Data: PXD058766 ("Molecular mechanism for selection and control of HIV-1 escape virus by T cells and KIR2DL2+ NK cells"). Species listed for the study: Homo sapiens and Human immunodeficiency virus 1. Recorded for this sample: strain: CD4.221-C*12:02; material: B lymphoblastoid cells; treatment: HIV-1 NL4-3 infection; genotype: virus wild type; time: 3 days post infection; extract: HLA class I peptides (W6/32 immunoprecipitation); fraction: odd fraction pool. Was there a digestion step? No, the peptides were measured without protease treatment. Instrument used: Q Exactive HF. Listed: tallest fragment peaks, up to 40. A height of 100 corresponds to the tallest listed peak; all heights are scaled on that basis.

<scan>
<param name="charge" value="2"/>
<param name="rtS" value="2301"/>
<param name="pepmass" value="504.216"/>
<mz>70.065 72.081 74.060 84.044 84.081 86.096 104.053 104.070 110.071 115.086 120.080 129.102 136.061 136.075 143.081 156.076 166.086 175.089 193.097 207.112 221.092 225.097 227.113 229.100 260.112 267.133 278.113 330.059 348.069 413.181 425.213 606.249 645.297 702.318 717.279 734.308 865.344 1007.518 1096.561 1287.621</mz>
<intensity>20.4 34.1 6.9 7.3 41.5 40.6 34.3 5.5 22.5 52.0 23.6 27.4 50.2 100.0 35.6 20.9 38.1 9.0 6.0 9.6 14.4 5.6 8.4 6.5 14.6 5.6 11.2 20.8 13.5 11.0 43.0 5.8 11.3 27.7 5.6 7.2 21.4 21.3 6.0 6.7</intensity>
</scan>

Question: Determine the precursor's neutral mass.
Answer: Take the m/z, subtract 1.00728, multiply what remains by 2, and you get 1006.417 Da.

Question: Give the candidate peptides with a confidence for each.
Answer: AAMQDHSTF (99%)

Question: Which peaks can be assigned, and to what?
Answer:
| m/z | ion |
|---|---|
| 74.06 | imm T |
| 84.04 | imm Q-NH3 |
| 104.05 | imm M |
| 110.07 | imm H |
| 115.09 | a2 |
| 120.08 | imm F |
| 143.08 | b2 |
| 166.09 | y1 |
| 267.13 | y2 |
| 606.25 | y5 |
| 717.28 | y6-NH3 |
| 734.31 | y6 |
| 865.34 | y7 |

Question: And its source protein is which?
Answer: DmX-like protein 2 (DMXL2, Q8TDJ6, Homo sapiens), residues 1293 to 1301.

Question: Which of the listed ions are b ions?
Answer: b2.

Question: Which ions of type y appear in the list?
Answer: y1, y2, y5, y6 and y7.